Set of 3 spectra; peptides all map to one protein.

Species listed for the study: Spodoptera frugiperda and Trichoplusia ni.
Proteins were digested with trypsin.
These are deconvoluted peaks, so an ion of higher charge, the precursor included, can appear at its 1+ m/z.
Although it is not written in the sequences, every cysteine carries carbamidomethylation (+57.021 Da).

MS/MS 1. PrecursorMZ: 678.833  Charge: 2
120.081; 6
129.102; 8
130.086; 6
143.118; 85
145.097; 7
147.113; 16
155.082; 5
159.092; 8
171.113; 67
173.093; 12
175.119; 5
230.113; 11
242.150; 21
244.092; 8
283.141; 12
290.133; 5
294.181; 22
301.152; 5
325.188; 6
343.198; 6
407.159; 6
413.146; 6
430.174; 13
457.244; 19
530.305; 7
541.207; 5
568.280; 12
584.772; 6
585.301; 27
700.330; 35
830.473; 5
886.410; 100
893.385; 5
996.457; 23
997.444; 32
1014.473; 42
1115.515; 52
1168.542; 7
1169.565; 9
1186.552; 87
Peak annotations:
120.081: imm. F
129.102: y1-H2O
130.086: y1-NH3
143.118: a2
145.097: internal AT-CO
147.113: y1
155.082: internal AT-H2O
159.092: imm. W
171.113: b2
173.093: internal AT
230.113: internal TQ
242.150: b3
244.092: internal DQ
283.141: internal ATQ-H2O
294.181: y2
301.152: internal ATQ
325.188: b4-H2O
343.198: b4
407.159: internal DQY
430.174: internal QWD
457.244: y3
568.280: y4-NH3
584.772: y9-H2O^2
585.301: y4
700.330: y5
886.410: y6
996.457: y7-H2O
997.444: y7-NH3
1014.473: y7
1115.515: y8
1168.542: y9-H2O
1186.552: y9
Top candidate: AVATQWDQYFK
Match confidence: 0.99

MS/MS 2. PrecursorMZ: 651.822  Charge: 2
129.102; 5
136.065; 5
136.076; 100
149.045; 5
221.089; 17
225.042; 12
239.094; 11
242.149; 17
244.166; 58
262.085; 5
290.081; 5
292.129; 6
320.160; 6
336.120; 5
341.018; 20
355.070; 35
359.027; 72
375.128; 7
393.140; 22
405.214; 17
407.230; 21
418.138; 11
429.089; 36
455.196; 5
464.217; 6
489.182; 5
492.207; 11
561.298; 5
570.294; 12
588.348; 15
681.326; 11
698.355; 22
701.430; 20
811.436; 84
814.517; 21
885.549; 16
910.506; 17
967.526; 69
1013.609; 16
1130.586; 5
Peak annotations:
129.102: y1-H2O
136.076: imm. Y
242.149: internal IQ
244.166: y2
292.129: internal QY
320.160: internal YGV
336.120: b3
375.128: b4-H2O
393.140: b4
405.214: internal IQY
407.230: y3
455.196: internal QYY
464.217: a5
492.207: b5
570.294: y4
681.326: y5-NH3
698.355: y5
811.436: y6
910.506: y7
967.526: y8
1130.586: y9
Top candidate: GDYGVIQYYPK
Match confidence: 0.99

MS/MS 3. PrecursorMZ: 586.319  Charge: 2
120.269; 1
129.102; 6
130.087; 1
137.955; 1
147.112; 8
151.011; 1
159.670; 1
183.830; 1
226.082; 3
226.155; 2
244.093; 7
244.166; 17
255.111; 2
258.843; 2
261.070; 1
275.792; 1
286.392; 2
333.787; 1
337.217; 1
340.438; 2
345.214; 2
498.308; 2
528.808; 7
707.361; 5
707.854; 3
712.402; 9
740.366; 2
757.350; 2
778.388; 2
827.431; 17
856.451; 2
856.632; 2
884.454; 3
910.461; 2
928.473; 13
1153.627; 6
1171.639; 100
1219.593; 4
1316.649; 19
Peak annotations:
129.102: y1-H2O
130.087: y1-NH3
147.112: y1
226.155: y2-H2O
244.166: y2
255.111: b2-NH3
345.214: y3
498.308: b4
528.808: y9^2
712.402: b6
827.431: b7
910.461: b8-H2O
928.473: b8
1171.639: prec
Top candidate: DRILVDDTPK
Match confidence: 0.99

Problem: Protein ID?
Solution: Damage-control phosphatase ARMT1 (LOC113505543, A0A7E5WTF8, Trichoplusia ni).

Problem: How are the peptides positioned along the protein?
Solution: DRILVDDTPK (344-353), AVATQWDQYFK (556-566), GDYGVIQYYPK (672-682).

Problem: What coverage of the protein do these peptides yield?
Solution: Coverage: 32 of 711 residues, 5%.